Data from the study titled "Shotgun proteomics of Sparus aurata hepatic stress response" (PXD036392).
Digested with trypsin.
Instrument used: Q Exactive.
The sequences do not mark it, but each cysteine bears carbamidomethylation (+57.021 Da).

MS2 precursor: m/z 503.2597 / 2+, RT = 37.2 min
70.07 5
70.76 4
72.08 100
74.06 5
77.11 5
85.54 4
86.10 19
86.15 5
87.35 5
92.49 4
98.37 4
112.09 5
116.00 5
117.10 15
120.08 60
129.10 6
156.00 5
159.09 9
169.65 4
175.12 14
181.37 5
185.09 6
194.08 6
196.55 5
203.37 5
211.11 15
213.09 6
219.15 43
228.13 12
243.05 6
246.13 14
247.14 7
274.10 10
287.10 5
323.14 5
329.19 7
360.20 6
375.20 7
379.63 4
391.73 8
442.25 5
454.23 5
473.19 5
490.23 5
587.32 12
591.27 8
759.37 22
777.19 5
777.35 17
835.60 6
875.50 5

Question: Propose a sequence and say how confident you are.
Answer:
#1 VFGDNIQGR | 95%

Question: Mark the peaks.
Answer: 175.12 y1 | 360.20 y3 | 587.32 y5 | 759.37 y7 | 247.14 b2 | 219.15 a2 | 228.13 NI internal | 287.10 GDN internal | 72.08 immonium V | 86.10 immonium L/I | 112.09 immonium R-NH3 | 120.08 immonium F

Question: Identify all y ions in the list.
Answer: y1, y3, y5 and y7.

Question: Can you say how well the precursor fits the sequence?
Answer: Since the calculated m/z is 503.2592, the error works out to +0.9 ppm.

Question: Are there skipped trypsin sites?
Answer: No site was missed.

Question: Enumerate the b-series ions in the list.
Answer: b2.